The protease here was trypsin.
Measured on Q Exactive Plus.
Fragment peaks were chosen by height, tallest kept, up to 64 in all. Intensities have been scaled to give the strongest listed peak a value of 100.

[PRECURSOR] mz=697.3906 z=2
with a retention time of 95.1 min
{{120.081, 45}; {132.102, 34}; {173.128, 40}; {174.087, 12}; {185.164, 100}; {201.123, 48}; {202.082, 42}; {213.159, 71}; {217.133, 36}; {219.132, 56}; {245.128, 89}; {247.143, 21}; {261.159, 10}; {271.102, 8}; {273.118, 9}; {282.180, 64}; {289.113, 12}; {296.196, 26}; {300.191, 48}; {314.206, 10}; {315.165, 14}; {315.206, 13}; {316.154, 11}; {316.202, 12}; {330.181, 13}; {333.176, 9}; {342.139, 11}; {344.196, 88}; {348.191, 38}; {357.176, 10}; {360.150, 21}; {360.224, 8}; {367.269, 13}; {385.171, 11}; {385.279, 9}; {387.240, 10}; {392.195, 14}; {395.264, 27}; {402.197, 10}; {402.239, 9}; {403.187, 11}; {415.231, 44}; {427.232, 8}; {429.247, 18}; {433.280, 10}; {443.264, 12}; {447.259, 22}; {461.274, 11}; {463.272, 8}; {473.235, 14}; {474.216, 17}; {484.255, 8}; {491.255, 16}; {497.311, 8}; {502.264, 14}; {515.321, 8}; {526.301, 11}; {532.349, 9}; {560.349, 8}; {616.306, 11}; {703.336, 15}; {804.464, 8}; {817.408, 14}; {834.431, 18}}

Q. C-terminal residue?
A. The residue is leucine or isoleucine (L/I).

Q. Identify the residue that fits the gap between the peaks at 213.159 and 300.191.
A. Taking the difference yields 87.032, in agreement with serine (S), residue mass 87.032.

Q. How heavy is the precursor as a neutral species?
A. 1392.767 Da, obtained as 2 × (m/z − 1.00728).

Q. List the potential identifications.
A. VLSLFPFVASNSI, 0.99

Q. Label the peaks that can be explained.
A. 120.081 (imm. F) | 132.102 (y1) | 174.087 (int SN-28) | 185.164 (a2) | 201.123 (y2-18) | 202.082 (int SN) | 213.159 (b2) | 217.133 (int FP-28) | 219.132 (y2) | 245.128 (int FP) | 247.143 (int FV) | 261.159 (int LF) | 271.102 (int SNS-18) | 273.118 (int ASN) | 282.180 (b3-18) | 289.113 (int SNS) | 296.196 (int LSL-18) | 300.191 (b3) | 314.206 (int LSL) | 315.165 (y3-18) | 330.181 (int SLF-18) | 333.176 (y3) | 344.196 (int PFV) | 348.191 (int SLF) | 360.150 (int ASNS) | 392.195 (int FPF) | 395.264 (b4-18) | 402.197 (y4-18) | 415.231 (int PFVA) | 461.274 (int LSLF) | 473.235 (y5-18) | 474.216 (y5-17) | 502.264 (int PFVAS) | 616.306 (int PFVASN) | 804.464 (b7) | 817.408 (y8-17) | 834.431 (y8)

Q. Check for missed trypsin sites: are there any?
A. Zero missed sites.

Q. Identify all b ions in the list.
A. b2, b3 and b7.

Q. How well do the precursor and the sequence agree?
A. The mass error is +1.0 ppm, as the calculated m/z is 697.3899.

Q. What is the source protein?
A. Small ribosomal subunit protein bS18c (rps18, A0T0D4), residues 60 to 72.